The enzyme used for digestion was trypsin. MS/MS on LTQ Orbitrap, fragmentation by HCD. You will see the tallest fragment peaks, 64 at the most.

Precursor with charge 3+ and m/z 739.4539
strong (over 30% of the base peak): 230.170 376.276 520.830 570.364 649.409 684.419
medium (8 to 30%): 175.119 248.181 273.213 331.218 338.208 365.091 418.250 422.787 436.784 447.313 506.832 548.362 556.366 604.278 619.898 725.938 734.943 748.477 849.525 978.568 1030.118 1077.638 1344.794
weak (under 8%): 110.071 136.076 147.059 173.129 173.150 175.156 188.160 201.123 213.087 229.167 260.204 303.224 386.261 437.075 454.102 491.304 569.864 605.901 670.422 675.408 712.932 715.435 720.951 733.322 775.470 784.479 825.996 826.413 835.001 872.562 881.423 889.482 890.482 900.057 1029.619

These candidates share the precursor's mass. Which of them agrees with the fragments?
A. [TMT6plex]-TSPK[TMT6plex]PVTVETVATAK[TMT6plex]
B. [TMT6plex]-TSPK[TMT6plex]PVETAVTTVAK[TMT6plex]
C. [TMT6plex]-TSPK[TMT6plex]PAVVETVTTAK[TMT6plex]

Answer: C

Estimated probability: 99%
Annotated peaks:
* 230.17 = whole tag
* 376.28 = y1
* 570.36 = b7(2+)
* 649.41 = y4
* 520.83 = b6(2+)
* 684.42 = b9(2+)
* 548.36 = y3
* 447.31 = y2
* 619.90 = b8(2+)
* 734.94 = b10(2+)
* 436.78 = b4(2+)
* 849.53 = y6
* 1077.64 = y8
* 978.57 = y7
* 748.48 = y5
* 725.94 = b10-H2O(2+)
* 331.22 = b1
* 1344.79 = y11
* 418.25 = b2
* 872.56 = b4
* 303.22 = a1
* 900.06 = y13(2+)
* 826.00 = b12-H2O(2+)
* 675.41 = b9-H2O(2+)
* 784.48 = b11(2+)
* 775.47 = b11-H2O(2+)
* 173.13 = int TV-CO
* 201.12 = int TV
* 835.00 = b12(2+)